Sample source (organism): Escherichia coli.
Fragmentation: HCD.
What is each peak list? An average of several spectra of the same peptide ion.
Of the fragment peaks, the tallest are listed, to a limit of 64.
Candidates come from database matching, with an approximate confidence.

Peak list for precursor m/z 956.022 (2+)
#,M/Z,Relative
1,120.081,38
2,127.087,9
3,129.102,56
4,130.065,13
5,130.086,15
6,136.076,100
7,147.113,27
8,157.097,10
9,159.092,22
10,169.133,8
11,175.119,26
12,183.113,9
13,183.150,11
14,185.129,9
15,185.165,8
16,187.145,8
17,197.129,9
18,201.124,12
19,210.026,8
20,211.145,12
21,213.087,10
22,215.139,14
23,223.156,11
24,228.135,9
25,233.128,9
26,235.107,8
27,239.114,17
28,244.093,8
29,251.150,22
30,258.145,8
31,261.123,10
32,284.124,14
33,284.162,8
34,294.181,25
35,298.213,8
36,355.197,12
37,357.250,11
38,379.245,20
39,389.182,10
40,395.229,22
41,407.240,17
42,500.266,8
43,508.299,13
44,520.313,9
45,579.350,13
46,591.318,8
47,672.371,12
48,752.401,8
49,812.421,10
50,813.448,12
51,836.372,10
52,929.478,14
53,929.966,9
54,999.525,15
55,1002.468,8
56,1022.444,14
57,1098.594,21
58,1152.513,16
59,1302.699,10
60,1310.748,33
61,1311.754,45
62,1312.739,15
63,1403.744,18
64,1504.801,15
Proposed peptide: GVLHTTGGYLVYAALTFK
Confidence in the match: almost certain
Could also be: nothing close
PTMs: none
Chemical formula: C91H139N21O24
Matched intensity: 53%
Protein: Acetyl-coenzyme A synthetase (acs, P27550)
Protein positions: 273-290
Taxon: Escherichia coli
Residues the ladder does not order: G1-V2, L3-H4, G7-L10, Y12-A13
Peaks accounted for:
147.113  y1
294.181  y2
395.229  y3
579.350  y5
813.448  y7
1302.699  y12
1504.801  y14
157.097  b2
407.240  b4
999.525  b10
500.266  b10²⁺
1098.594  b11
1403.744  b14
130.086  y1-NH3
129.102  a2
379.245  a4
185.129  internal-AL
187.145  internal-LT-CO
197.129  internal-LT-H2O
215.139  internal-LT
223.156  internal-LH-CO
235.107  internal-YA
239.114  internal-HT
251.150  internal-LH
120.081  imm. F
136.076  imm. Y